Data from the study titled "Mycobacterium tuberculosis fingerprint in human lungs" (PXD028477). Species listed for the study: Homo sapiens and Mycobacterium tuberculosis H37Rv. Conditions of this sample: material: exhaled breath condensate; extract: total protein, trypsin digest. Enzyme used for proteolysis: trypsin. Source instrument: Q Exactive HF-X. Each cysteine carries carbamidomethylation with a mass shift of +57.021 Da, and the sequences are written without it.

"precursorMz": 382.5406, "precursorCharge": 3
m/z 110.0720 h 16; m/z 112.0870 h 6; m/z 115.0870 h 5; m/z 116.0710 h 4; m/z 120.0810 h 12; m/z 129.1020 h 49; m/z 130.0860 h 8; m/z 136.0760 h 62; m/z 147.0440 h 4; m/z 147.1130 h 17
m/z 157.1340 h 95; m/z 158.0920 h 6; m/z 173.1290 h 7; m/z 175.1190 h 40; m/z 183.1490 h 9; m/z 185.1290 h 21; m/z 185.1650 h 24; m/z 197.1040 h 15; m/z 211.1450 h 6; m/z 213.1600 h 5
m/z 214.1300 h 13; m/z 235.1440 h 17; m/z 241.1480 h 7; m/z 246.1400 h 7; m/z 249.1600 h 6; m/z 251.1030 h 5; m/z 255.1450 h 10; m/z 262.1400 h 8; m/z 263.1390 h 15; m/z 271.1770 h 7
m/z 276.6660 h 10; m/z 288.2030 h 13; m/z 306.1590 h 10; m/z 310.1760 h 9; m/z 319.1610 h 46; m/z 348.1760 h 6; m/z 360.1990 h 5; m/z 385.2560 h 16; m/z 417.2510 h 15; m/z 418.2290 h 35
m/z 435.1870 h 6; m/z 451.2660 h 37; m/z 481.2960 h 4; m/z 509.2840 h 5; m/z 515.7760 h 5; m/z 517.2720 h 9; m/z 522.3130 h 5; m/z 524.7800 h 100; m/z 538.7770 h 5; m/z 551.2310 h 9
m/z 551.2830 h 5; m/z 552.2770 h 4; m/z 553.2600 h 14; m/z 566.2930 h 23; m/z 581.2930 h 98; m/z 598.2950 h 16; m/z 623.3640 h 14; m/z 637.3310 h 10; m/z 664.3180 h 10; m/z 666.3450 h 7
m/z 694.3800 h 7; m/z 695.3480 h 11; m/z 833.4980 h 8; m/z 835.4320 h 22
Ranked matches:
* PGRPTADYLR (prob. 0.90)
* QKKM(ox)YYLR (prob. 0.05)
Mods: none
Precursor mass error: +0.9 ppm
Bond coverage: 7 of 9
Precursor neutral mass: 1144.600 Da
Annotation, assuming the first: {"112.0870": "imm. R-NH3", "136.0760": "imm. Y", "158.0920": "y1-NH3+", "175.1190": "y1+", "246.1400": "b5-H2O++", "255.1450": "b5++", "271.1770": "y2-NH3+", "288.2030": "y2+", "348.1760": "b7++", "451.2660": "y3+", "509.2840": "b5+", "515.7760": "y9-H2O++", "524.7800": "y9++", "566.2930": "y4+", "637.3310": "y5+", "695.3480": "b7+", "835.4320": "y7+"}
Another precursor seems to contribute: ALKPITHPLR [z=3] - b2+ 185.1290, y3+ 385.2560, y4+ 522.3130, y5+ 623.3640, y7+ 833.4980